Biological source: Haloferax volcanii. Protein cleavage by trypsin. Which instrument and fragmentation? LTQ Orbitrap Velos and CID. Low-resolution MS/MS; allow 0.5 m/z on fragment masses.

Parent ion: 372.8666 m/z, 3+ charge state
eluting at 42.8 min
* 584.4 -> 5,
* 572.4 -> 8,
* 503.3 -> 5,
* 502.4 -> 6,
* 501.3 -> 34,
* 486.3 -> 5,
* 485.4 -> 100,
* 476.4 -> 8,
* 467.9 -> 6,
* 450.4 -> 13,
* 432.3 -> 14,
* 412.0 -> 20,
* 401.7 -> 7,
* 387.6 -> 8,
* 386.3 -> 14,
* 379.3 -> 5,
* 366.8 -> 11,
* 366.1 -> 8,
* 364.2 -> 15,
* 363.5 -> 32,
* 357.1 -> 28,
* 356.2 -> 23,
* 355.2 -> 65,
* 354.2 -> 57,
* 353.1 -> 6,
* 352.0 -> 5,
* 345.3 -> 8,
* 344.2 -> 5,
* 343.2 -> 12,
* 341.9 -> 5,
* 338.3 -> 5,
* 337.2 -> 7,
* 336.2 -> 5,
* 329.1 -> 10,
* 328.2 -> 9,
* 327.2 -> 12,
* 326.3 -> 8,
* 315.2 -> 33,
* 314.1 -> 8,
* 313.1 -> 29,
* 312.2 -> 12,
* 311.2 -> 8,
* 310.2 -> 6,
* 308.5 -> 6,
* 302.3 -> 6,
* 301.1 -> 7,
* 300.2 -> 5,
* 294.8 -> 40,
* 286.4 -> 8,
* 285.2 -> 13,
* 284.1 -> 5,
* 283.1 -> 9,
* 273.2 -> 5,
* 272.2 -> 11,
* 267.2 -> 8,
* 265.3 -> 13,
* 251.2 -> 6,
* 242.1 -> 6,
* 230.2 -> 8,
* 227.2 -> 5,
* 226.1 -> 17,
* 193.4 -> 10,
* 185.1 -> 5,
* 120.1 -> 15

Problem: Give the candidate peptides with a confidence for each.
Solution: FFHLADAPAK
Confidence: 99%
Could also be: n/a

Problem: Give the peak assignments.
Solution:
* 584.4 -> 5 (?),
* 572.4 -> 8 (y6),
* 503.3 -> 5 (?),
* 502.4 -> 6 (y5 isotope),
* 501.3 -> 34 (y5),
* 486.3 -> 5 (?),
* 485.4 -> 100 (y9 2+),
* 476.4 -> 8 (?),
* 467.9 -> 6 (?),
* 450.4 -> 13 (b8 2+),
* 432.3 -> 14 (b3),
* 412.0 -> 20 (y8 2+),
* 401.7 -> 7 (b7 2+),
* 387.6 -> 8 (?),
* 386.3 -> 14 (y4),
* 379.3 -> 5 (?),
* 366.8 -> 11 (?),
* 366.1 -> 8 (b6 2+),
* 364.2 -> 15 (?),
* 363.5 -> 32 (?),
* 357.1 -> 28 (?),
* 356.2 -> 23 (?),
* 355.2 -> 65 (?),
* 354.2 -> 57 (?),
* 353.1 -> 6 (?),
* 352.0 -> 5 (?),
* 345.3 -> 8 (?),
* 344.2 -> 5 (?),
* 343.2 -> 12 (y7 2+),
* 341.9 -> 5 (?),
* 338.3 -> 5 (?),
* 337.2 -> 7 (?),
* 336.2 -> 5 (?),
* 329.1 -> 10 (?),
* 328.2 -> 9 (?),
* 327.2 -> 12 (?),
* 326.3 -> 8 (?),
* 315.2 -> 33 (y3),
* 314.1 -> 8 (?),
* 313.1 -> 29 (?),
* 312.2 -> 12 (?),
* 311.2 -> 8 (?),
* 310.2 -> 6 (?),
* 308.5 -> 6 (?),
* 302.3 -> 6 (?),
* 301.1 -> 7 (?),
* 300.2 -> 5 (?),
* 294.8 -> 40 (?),
* 286.4 -> 8 (?),
* 285.2 -> 13 (?),
* 284.1 -> 5 (?),
* 283.1 -> 9 (?),
* 273.2 -> 5 (?),
* 272.2 -> 11 (?),
* 267.2 -> 8 (a2),
* 265.3 -> 13 (?),
* 251.2 -> 6 (y5 2+),
* 242.1 -> 6 (?),
* 230.2 -> 8 (?),
* 227.2 -> 5 (?),
* 226.1 -> 17 (?),
* 193.4 -> 10 (?),
* 185.1 -> 5 (?),
* 120.1 -> 15 (F immonium)

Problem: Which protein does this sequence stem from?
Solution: Class I SAM-dependent methyltransferase (JK351_13645, A0A8T5D0E9), residues 123 to 132.